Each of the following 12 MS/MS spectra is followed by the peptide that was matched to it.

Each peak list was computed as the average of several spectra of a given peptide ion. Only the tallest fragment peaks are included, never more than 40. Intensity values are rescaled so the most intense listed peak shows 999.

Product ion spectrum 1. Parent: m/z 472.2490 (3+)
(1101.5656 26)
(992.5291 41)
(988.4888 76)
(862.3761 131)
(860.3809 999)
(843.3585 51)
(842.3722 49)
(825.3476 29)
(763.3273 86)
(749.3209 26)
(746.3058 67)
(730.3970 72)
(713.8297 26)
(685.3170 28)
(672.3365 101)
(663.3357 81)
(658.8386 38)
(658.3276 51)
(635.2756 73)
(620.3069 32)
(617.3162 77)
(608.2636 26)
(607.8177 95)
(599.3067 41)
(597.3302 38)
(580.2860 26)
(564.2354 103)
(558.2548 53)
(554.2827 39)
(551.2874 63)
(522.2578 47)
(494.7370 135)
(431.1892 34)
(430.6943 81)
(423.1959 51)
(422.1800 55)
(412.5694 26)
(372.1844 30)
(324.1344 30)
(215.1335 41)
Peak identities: {"617.3162": "y7", "730.3970": "y8", "423.1959": "b4", "658.3276": "y13^2+", "522.2578": "b5", "992.5291": "y10", "658.8386": "y13^2+ iso1", "685.3170": "b6"}
First choice: VADHVYLGGDAVAK (0.90)
Bond coverage: 5 of 13

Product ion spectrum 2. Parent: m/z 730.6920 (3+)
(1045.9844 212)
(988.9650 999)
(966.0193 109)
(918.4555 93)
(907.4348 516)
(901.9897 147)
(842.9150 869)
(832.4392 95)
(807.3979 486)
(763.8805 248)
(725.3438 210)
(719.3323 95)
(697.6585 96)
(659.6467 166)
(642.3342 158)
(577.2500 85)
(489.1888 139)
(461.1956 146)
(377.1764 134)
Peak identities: {"988.9650": "y17^2+", "842.9150": "y15^2+", "907.4348": "y16^2+", "807.3979": "y14^2+", "763.8805": "y13^2+", "1045.9844": "y18^2+", "659.6467": "y17^3+", "642.3342": "y11^2+", "489.1888": "b4-NH3", "377.1764": "b3", "697.6585": "y18^3+", "832.4392": "y7", "577.2500": "b5"}
First choice: VNYEASGWVSHQVTDLWAK (0.90)
Bond coverage: 8 of 18

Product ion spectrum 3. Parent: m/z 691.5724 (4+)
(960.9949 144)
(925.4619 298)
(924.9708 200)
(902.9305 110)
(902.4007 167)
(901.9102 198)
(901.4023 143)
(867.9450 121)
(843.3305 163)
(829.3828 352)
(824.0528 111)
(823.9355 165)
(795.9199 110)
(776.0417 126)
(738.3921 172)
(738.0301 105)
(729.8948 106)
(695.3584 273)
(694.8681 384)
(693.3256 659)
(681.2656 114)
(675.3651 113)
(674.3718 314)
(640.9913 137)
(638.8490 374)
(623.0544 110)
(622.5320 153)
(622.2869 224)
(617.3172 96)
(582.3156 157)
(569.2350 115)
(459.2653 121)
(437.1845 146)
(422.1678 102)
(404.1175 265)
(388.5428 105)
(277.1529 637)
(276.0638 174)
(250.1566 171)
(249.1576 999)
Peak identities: {"249.1576": "a2", "277.1529": "b2", "638.8490": "y12^2+", "674.3718": "y13^2+", "925.4619": "y18^2+", "695.3584": "y20^3+", "276.0638": "int(C[Carbamidomethyl]D)", "738.3921": "y14^2+", "250.1566": "a2 iso1", "843.3305": "b6", "582.3156": "y11^2+", "622.5320": "y23^4+", "437.1845": "b3", "960.9949": "y19^2+", "640.9913": "y19^3+", "459.2653": "y5", "867.9450": "y17^2+", "795.9199": "y15^2+", "729.8948": "y14-NH3^2+", "738.0301": "y21^3+", "388.5428": "y11^3+", "617.3172": "y18^3+"}
First choice: YIC[Carbamidomethyl]DQYADSGN[Deamidated]QALFGKKEDGAVGR (0.85); YIC[Carbamidomethyl]DQYADSGNQ[Deamidated]ALFGKKEDGAVGR (0.10)
Bond coverage: 13 of 24

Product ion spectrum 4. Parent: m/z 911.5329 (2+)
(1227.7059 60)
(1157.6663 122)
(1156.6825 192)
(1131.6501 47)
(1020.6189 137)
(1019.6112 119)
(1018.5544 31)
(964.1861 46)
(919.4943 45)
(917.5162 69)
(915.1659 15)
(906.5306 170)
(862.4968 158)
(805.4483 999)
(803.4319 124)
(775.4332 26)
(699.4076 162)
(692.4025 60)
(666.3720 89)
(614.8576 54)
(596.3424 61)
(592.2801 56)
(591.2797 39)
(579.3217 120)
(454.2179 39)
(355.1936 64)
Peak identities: {"805.4483": "y14^2+", "1156.6825": "y9", "906.5306": "y7", "699.4076": "y12^2+", "1020.6189": "y8 iso1", "803.4319": "b8", "579.3217": "y4", "1019.6112": "y8", "666.3720": "b7", "692.4025": "y5", "1227.7059": "y10", "591.2797": "int(PDGLAH)", "454.2179": "int(PDGLA)", "775.4332": "a8"}
First choice: VLPDGLAHLTLLQYLR (0.99)
Bond coverage: 8 of 15

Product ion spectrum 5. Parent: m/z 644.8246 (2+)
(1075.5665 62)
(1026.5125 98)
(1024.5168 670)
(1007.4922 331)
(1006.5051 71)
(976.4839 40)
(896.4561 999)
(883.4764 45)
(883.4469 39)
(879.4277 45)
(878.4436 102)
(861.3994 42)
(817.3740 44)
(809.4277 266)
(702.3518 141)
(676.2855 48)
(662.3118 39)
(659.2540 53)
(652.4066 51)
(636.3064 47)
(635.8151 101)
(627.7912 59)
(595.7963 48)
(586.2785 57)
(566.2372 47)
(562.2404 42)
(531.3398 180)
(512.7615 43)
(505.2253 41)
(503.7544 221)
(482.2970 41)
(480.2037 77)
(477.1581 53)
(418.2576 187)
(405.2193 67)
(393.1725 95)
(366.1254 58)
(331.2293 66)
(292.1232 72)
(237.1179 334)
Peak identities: {"896.4561": "y8", "1024.5168": "y9", "237.1179": "a2", "1007.4922": "y9-NH3", "809.4277": "y7", "503.7544": "y9-H2O^2+", "418.2576": "y4", "531.3398": "y5", "878.4436": "y8-H2O", "635.8151": "parent-H2O^2+", "393.1725": "b3", "480.2037": "b4", "292.1232": "int(YQ)", "1006.5051": "y9-H2O", "405.2193": "y7^2+", "331.2293": "y3", "366.1254": "int(SYD)", "636.3064": "parent-NH3^2+", "879.4277": "y8-NH3", "512.7615": "y9^2+"}
First choice: TYQSYDLSLAK (0.99)
Bond coverage: 6 of 10

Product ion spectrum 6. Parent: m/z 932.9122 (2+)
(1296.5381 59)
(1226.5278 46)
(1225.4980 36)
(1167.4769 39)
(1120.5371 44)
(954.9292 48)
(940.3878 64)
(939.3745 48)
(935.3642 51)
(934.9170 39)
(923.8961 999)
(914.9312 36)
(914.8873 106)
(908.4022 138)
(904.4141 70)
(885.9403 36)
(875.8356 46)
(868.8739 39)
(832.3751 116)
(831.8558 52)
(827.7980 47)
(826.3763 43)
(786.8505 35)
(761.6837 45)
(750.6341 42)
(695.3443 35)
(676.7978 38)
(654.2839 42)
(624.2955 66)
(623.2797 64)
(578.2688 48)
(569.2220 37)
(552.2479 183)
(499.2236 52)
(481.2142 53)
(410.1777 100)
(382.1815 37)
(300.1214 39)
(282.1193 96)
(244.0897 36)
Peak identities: {"923.8961": "parent-H2O^2+", "552.2479": "b6-H2O", "908.4022": "y7", "410.1777": "b4-H2O", "282.1193": "b2-H2O", "623.2797": "b7-H2O", "1296.5381": "b14", "481.2142": "b5-H2O", "831.8558": "y17^2+", "499.2236": "b5", "939.3745": "b11-H2O", "300.1214": "b2", "1167.4769": "y10", "569.2220": "y4"}
First choice: W[Oxidation]PGAAAAGSGDPLEDFC[Carbamidomethyl]K (0.90)
Bond coverage: 6 of 17

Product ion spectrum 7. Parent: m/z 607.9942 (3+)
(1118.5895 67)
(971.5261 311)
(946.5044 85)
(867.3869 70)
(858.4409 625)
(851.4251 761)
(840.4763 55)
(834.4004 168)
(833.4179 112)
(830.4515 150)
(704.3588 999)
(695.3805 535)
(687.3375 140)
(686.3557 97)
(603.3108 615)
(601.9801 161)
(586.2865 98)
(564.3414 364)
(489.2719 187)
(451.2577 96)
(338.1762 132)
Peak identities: {"704.3588": "y6", "851.4251": "y7", "858.4409": "b7", "603.3108": "y5", "695.3805": "b6", "564.3414": "b5", "971.5261": "b8", "489.2719": "y4", "834.4004": "y7-NH3", "601.9801": "parent-H2O^3+", "830.4515": "a7", "687.3375": "y6-NH3", "338.1762": "b3", "833.4179": "y7-H2O", "586.2865": "y5-NH3", "451.2577": "b4", "946.5044": "y8-H2O", "1118.5895": "b9"}
First choice: TVHLLMYLFTNTNVR (0.99)
Bond coverage: 9 of 14

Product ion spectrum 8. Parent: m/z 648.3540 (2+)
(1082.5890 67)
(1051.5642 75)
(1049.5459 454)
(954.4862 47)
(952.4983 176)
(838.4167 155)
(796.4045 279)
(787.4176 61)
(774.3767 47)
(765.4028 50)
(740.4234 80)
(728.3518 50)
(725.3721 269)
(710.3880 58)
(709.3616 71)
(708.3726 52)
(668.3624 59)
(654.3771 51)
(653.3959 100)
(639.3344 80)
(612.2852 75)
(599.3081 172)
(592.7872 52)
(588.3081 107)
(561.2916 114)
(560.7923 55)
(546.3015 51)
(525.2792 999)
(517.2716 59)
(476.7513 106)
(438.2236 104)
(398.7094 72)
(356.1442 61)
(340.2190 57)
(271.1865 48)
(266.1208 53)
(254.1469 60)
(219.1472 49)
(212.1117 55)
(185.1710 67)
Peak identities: {"525.2792": "y10^2+", "1049.5459": "y10", "796.4045": "y7", "725.3721": "y6", "952.4983": "y9", "561.2916": "b11^2+", "588.3081": "y5", "476.7513": "y9^2+", "639.3344": "parent-H2O^2+", "398.7094": "y7^2+", "254.1469": "int(PGV)", "266.1208": "int(AHG)", "708.3726": "b7", "765.4028": "b8", "219.1472": "a2"}
First choice: VFPGVAHGWAVR (0.99)
Bond coverage: 7 of 11

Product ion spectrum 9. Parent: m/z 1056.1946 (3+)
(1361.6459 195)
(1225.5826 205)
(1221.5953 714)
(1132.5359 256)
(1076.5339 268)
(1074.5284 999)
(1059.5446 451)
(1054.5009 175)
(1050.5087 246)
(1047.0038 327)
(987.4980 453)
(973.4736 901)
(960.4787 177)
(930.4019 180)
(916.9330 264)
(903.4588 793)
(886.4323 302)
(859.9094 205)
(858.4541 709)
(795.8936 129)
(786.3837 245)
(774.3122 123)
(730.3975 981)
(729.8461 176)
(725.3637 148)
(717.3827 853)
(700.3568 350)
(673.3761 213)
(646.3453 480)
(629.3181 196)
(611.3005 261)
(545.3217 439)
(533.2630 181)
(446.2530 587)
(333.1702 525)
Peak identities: {"1074.5284": "y10", "730.3975": "y7", "717.3827": "b7", "903.4588": "b8", "1221.5953": "y11", "858.4541": "y8", "446.2530": "y4", "333.1702": "y3", "646.3453": "b6", "987.4980": "y9", "1059.5446": "b10", "545.3217": "y5", "700.3568": "b7-NH3", "886.4323": "b8-NH3", "611.3005": "y11^2+", "1132.5359": "y21^2+", "1050.5087": "parent-NH3^3+", "673.3761": "y6", "1225.5826": "y22^2+", "629.3181": "b6-NH3", "533.2630": "b5", "960.4787": "b9", "1054.5009": "y19^2+"}
First choice: VYVGNLAWGVDNSTLENLFSEQGQVLDAK (0.99)
Bond coverage: 15 of 28

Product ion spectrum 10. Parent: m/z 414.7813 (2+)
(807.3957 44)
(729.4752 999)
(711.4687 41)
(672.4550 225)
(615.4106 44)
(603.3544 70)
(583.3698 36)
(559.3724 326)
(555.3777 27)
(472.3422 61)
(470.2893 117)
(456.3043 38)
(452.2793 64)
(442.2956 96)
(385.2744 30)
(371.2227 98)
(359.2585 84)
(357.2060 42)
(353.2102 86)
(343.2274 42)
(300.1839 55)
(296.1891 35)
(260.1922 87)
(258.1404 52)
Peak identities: {"729.4752": "y7", "559.3724": "y5", "672.4550": "y6", "470.2893": "b5", "371.2227": "int(GLSL)", "442.2956": "a5", "260.1922": "y2", "359.2585": "y3", "452.2793": "b5-H2O", "472.3422": "y4", "300.1839": "int(SLV)", "258.1404": "int(GLS)", "357.2060": "b4", "711.4687": "y7-H2O"}
First choice: VGLSLVLK (0.99)
Bond coverage: 6 of 7
From protein: Outer plastidial membrane protein porin (POR1, P42057)

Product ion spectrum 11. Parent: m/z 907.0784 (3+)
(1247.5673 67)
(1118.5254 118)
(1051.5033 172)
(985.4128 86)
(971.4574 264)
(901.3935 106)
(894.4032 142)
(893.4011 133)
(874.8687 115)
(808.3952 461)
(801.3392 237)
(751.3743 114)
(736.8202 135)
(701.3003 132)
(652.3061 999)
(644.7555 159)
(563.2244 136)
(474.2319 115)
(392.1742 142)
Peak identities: {"652.3061": "y5", "808.3952": "y7", "971.4574": "y8", "801.3392": "b14^2+", "644.7555": "b11^2+", "563.2244": "b10^2+", "736.8202": "b13^2+", "701.3003": "b12^2+", "1118.5254": "y9", "874.8687": "b15^2+", "751.3743": "y6", "901.3935": "parent-NH3^3+", "1247.5673": "y10"}
First choice: VC[Carbamidomethyl]DGNHEALEYLAEFYGVPHNER (0.90)
Bond coverage: 9 of 22

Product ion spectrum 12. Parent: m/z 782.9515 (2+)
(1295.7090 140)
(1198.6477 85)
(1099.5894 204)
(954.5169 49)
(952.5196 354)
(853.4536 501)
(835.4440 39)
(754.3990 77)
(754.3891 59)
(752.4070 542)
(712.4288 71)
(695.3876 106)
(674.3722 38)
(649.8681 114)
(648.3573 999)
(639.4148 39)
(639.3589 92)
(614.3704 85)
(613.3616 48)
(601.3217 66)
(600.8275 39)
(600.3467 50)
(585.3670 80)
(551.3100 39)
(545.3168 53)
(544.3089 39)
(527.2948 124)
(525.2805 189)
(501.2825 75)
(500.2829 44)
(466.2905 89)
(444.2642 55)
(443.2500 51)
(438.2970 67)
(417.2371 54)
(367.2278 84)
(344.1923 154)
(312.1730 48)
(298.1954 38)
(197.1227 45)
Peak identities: {"648.3573": "y13^2+", "752.4070": "y8", "853.4536": "y9", "952.5196": "y10", "1099.5894": "y11", "525.2805": "y5", "344.1923": "int(PVF)", "1295.7090": "y13", "695.3876": "y7", "639.3589": "y13-H2O^2+", "466.2905": "b5", "1198.6477": "y12", "367.2278": "b4", "585.3670": "a6", "712.4288": "b7", "438.2970": "a5", "601.3217": "int(PVFVTG)", "613.3616": "b6", "312.1730": "y2", "197.1227": "int(PV)", "835.4440": "y9-H2O", "544.3089": "int(PVFVT)"}
First choice: VGIPVFVTGGIGGVHR (0.99)
Bond coverage: 9 of 15

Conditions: Sample: Zea mays. Precursor fragmentation: CID.